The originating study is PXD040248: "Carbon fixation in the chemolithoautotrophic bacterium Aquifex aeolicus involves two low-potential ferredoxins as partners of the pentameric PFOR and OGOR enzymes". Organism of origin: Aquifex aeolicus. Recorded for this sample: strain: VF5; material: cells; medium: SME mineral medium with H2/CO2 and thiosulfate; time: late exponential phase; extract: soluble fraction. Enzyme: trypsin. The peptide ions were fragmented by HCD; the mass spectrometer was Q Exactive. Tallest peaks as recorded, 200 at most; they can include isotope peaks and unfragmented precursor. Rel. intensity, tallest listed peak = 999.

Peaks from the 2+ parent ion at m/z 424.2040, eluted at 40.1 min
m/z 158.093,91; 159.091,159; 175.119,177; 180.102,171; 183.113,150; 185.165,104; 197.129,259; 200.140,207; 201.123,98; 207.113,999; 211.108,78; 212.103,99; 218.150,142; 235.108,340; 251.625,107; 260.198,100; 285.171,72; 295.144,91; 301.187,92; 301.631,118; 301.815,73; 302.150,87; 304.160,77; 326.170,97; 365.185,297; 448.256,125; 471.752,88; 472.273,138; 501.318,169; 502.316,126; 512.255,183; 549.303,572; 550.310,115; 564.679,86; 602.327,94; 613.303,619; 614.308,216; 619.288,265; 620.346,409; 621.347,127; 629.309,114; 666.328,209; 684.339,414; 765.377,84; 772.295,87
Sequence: YATFM[Oxidation]AK [very high, 99%]
PTMs: oxidation on M5 | Formula: C39H58N8O11S | Intensity explained: 61% | Cleavages seen: 5 of 6 | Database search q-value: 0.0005 | Precursor neutral mass: 846.393 Da
Fragment annotation: 200.140 is y2-H2O, 201.123 is y2-NH3, 207.113 is a2, 218.150 is y2, 235.108 is b2, 301.187 is y3-CH4SO, 365.185 is y3, 448.256 is y4-CH4SO, 512.255 is y4, 549.303 is y5-CH4SO, 550.310 is y5-CH4SO isotope, 613.303 is y5, 614.308 is y5 isotope, 620.346 is y6-CH4SO, 621.347 is y6-CH4SO isotope, 666.328 is y6-H2O, 684.339 is y6